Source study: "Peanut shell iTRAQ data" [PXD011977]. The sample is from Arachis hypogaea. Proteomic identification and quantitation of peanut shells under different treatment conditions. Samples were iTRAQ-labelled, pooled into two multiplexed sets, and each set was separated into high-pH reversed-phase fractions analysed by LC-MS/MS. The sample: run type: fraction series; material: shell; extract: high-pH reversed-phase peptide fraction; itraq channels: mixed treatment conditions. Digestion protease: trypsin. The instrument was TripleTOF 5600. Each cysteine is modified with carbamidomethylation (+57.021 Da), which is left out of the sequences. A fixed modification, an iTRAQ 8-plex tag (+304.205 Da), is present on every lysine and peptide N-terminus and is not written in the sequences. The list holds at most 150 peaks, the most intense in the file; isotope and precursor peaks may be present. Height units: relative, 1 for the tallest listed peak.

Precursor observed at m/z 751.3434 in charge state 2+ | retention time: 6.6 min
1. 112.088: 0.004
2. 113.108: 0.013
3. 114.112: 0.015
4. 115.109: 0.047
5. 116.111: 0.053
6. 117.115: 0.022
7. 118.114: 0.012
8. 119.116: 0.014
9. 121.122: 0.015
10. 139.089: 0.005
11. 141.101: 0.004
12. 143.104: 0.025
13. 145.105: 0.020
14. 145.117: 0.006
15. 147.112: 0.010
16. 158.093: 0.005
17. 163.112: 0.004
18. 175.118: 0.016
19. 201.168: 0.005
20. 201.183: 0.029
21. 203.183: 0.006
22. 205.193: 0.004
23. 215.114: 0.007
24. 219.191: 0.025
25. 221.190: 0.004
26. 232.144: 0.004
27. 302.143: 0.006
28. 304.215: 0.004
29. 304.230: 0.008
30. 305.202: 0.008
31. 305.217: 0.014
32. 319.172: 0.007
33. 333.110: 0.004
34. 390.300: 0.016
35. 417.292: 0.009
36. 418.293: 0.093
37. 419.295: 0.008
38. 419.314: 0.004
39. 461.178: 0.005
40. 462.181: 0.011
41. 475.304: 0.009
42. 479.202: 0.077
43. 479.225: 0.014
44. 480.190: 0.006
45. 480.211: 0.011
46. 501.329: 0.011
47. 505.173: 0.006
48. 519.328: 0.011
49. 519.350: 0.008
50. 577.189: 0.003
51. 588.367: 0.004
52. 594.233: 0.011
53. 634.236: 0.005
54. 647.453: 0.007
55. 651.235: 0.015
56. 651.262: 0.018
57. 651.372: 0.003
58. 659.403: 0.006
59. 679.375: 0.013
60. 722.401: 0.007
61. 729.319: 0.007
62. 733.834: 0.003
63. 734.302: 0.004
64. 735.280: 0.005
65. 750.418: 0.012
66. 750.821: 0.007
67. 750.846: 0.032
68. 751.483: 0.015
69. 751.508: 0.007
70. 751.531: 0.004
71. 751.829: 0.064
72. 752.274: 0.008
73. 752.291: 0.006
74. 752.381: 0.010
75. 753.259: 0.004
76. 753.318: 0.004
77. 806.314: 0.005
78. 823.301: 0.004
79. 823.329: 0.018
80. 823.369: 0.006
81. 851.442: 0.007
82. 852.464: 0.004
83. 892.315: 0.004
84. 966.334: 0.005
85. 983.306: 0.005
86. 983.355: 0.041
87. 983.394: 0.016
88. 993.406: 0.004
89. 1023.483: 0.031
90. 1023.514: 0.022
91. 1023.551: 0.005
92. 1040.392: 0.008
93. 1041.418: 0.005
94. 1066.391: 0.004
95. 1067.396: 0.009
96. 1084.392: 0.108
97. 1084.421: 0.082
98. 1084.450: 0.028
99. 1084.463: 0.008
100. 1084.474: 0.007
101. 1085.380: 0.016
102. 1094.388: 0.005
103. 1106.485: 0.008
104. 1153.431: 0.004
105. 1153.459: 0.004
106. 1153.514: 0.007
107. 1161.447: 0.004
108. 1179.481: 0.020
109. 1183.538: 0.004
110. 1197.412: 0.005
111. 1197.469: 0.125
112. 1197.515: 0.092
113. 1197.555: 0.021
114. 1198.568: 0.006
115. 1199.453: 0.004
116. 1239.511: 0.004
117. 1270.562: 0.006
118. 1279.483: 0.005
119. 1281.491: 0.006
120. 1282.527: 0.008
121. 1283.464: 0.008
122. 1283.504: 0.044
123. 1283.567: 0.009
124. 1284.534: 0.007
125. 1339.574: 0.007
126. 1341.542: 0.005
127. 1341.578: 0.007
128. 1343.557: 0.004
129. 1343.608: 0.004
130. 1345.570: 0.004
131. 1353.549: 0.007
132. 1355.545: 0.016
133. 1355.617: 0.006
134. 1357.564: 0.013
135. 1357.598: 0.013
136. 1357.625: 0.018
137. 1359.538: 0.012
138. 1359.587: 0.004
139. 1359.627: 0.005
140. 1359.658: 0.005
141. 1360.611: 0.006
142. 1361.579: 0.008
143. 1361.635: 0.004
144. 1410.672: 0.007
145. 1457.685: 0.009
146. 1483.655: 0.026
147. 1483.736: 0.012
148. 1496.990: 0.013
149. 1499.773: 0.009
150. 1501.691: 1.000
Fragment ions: 175.118 = y(1) +R, 232.144 = y(2) +G, 319.172 = y(3) +S, 479.202 = y(4) +C, 594.233 = y(5) +D, 651.262 = y(6) +G, 823.329 = y(8) +AT, 983.355 = y(9) +C, 1084.421 = y(10) +T, 418.293 = b(1) +L, 519.350 = b(2) +T, 679.375 = b(3) +C, 851.442 = b(5) +AT, 1023.514 = b(7) +GD, 1183.538 = b(8) +C, 1270.562 = b(9) +S, 158.093 = y(1)-NH3, 215.114 = y(2)-NH3, 302.143 = y(3)-NH3, 462.181 = y(4)-NH3, 634.236 = y(6)-NH3, 734.302 = y(7)-H2O, 735.280 = y(7)-NH3, 806.314 = y(8)-NH3, 966.334 = y(9)-NH3, 1066.391 = y(10)-H2O, 1067.396 = y(10)-NH3, 501.329 = b(2)-H2O, 390.300 = a(1), 651.372 = a(3), 112.088 = imm R-NH3, 113.108 = reporter ion, 114.112 = reporter ion, 115.109 = reporter ion, 116.111 = reporter ion, 117.115 = reporter ion, 118.114 = reporter ion, 119.116 = reporter ion, 121.122 = reporter ion, 419.295 = b(1) 13C
Best hit: LTCATGDCSGR (confidence 99%)
Theoretical neutral mass: 1500.6968 Da
Precursor error: -16.3 ppm
Order not shown by the fragments: A4-T5